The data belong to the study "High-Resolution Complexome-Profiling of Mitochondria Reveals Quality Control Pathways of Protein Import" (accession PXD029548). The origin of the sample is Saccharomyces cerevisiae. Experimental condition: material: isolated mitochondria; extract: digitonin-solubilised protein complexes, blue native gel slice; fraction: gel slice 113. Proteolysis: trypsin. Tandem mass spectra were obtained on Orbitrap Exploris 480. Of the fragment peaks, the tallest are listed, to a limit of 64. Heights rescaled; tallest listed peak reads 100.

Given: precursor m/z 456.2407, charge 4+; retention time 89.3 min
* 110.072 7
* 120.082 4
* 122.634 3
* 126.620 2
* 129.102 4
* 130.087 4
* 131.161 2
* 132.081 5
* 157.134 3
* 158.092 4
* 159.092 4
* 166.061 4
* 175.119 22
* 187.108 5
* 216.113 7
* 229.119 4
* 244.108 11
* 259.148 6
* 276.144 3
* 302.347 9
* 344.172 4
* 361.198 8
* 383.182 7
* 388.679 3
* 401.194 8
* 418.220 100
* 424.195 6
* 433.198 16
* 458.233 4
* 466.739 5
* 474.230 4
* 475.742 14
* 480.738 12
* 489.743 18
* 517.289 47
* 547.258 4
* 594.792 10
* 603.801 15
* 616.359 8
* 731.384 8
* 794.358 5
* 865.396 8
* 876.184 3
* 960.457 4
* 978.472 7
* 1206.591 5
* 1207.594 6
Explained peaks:
- 110.072: imm H
- 120.082: imm F
- 158.092: y1-NH3
- 159.092: imm W
- 166.061: b1
- 175.119: y1
- 216.113: int. GW-CO
- 229.119: int. ID
- 244.108: int. GW
- 259.148: y4++
- 276.144: b2-H2O
- 344.172: y2-NH3
- 361.198: y2
- 388.679: b6-H2O++
- 401.194: y3-NH3
- 418.220: y3
- 424.195: b3-NH3
- 433.198: b7++
- 480.738: b8-H2O++
- 489.743: b8++
- 517.289: y4
- 594.792: b10-H2O++
- 603.801: b10++
- 616.359: y5
- 731.384: y6
- 794.358: b6
- 865.396: b7
- 978.472: b8
- 1206.591: b10
- 1207.594: b10 isotope
Candidates:
1) (+27.99)-HKFHTDAIIDVVGWR [85%]
Modified residues: formylation on the N-terminus | Error: +0.8 ppm | Intensity explained: 82% | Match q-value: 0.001 | Taxon: Saccharomyces cerevisiae | Stretches of unproven order: K2-D6